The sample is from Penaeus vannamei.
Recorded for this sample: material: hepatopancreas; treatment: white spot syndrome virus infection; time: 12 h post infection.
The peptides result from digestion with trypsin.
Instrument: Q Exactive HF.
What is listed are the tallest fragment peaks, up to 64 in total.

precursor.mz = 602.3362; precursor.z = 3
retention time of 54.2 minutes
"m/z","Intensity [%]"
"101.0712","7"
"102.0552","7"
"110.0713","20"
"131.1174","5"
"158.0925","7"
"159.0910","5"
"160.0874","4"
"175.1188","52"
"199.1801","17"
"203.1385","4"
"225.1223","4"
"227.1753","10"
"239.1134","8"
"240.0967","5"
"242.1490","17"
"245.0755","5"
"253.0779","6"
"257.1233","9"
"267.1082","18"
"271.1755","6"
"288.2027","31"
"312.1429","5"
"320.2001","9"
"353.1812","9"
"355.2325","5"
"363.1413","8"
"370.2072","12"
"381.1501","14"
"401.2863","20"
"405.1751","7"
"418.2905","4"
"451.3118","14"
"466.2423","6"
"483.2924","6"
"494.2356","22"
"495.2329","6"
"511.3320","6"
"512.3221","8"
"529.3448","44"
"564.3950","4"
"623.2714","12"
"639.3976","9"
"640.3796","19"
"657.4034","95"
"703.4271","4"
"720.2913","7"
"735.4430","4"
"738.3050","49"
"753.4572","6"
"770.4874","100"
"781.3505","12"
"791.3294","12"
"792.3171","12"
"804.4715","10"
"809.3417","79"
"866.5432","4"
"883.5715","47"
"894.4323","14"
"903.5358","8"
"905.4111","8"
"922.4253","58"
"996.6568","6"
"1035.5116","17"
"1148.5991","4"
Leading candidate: HENLEDALLLQQLLR, 99%
Intensity explained: 88%
Cleavages seen: 13 of 14
Residues the ladder does not order: H1-E2
What each peak is: 101.0712 (imm. Q), 102.0552 (imm. E), 110.0713 (imm. H), 158.0925 (y1-NH3), 175.1188 (y1), 199.1801 (int LL-CO), 227.1753 (int LL), 239.1134 (a2), 242.1490 (int LQ), 245.0755 (int ED), 257.1233 (int QQ), 267.1082 (b2), 271.1755 (y2-NH3), 288.2027 (y2), 312.1429 (b5^2+), 355.2325 (int LLQ), 363.1413 (b3-H2O), 370.2072 (int LQQ), 381.1501 (b3), 401.2863 (y3), 405.1751 (b7^2+), 466.2423 (a4), 483.2924 (int LLQQ), 494.2356 (b4), 511.3320 (y4-H2O), 512.3221 (y4-NH3), 529.3448 (y4), 623.2714 (b5), 640.3796 (y5-NH3), 657.4034 (y5), 720.2913 (b6-H2O), 738.3050 (b6), 753.4572 (y6-NH3), 770.4874 (y6), 781.3505 (a7), 791.3294 (b7-H2O), 792.3171 (b7-NH3), 809.3417 (b7), 866.5432 (y7-NH3), 883.5715 (y7), 894.4323 (a8), 922.4253 (b8), 996.6568 (y8), 1035.5116 (b9), 1148.5991 (b10)